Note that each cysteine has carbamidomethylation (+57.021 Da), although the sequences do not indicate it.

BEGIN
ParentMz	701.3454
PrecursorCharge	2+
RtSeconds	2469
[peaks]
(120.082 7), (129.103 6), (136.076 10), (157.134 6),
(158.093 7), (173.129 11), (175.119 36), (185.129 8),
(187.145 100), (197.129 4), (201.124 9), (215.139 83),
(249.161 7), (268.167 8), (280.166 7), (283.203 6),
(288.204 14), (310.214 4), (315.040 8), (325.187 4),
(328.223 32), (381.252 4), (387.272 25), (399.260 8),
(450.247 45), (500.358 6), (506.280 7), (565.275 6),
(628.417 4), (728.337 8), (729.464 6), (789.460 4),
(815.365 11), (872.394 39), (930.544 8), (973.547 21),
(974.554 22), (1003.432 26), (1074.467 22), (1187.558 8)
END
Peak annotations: {"y1": 175.119, "y4": 450.247, "y5": 565.275, "y6": 728.337, "y7": 815.365, "y8": 872.394, "y9": 1003.432, "y10": 1074.467, "y11": 1187.558, "b2": 215.139, "b3": 328.223, "b4": 399.260, "y1-NH3": 158.093, "b2-H2O": 197.129, "b3-H2O": 310.214, "b4-H2O": 381.252, "a2": 187.145, "LA-CO internal": 157.134, "LA internal": 185.129, "imm(F)": 120.082, "imm(Y)": 136.076}
Best candidate: TLLAMGSYDGFAR
Probability correct: 0.99
Mass error: +0.3 ppm
Bond coverage: 9 of 12
Measured neutral mass: 1400.676 Da

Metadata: Sample source (organism): Homo sapiens. Fragmented using HCD.